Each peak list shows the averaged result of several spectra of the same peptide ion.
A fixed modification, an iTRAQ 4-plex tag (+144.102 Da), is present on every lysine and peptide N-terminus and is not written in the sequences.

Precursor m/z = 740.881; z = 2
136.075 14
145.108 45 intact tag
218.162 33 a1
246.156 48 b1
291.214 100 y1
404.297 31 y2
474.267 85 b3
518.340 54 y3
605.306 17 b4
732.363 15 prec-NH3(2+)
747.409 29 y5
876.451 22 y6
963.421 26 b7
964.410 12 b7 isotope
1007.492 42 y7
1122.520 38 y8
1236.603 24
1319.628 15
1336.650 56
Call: TIDMENDNIK, 99%
Elemental formula: C56[13C]6H105N15[15N]2O22S
Share of listed intensity explained: 85%
Bond coverage: 8 of 9
Residues whose order the peaks leave open: N6-D7

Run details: Taxonomy: Plasmodium falciparum. Precursor fragmentation: HCD.